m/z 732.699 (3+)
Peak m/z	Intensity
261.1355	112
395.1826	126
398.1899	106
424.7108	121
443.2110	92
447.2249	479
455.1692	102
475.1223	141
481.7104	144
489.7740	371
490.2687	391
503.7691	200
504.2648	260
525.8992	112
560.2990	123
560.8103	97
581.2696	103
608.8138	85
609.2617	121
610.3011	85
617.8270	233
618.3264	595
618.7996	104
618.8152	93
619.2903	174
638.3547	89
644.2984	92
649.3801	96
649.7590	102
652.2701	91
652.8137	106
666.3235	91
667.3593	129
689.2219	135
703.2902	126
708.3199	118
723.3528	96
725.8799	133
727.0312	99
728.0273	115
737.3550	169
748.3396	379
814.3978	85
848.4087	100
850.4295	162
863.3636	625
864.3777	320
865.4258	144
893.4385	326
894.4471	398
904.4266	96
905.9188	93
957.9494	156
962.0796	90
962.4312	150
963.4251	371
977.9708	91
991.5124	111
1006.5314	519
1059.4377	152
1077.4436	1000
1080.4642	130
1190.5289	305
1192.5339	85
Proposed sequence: VKLDH[+57.0215]DGAILDVDEDDIEK, 20% or [+57.0215]-VKLDHDGAILDVDEDDIEK, 15% or VKLDHD[+57.0215]GAILDVDEDDIEK, 10% or VKLD[+57.0215]HDGAILDVDEDDIEK, 10% or something unlisted, 45%
The doubt is over which residue is modified.
Fragment assignments for the first candidate:
ion	m/z
int. LDVD	443.2110
b8^2+	447.2249
y8^2+	481.7104
b9^2+	503.7691
y4	504.2648
b11-18^2+	608.8138
b11^2+	617.8270
y5	619.2903
b12^2+	667.3593
precursor-17^3+	727.0312
y6	748.3396
y7	863.3636
b8	893.4385
b16^2+	904.4266
y8	962.4312
b9	1006.5314
y9-18	1059.4377
y9	1077.4436
y10	1190.5289

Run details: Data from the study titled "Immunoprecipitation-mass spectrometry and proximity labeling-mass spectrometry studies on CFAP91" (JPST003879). Species: Mus musculus. The sample: method: nanoLC-MS/MS, timsTOF Pro. Cleaved with trypsin.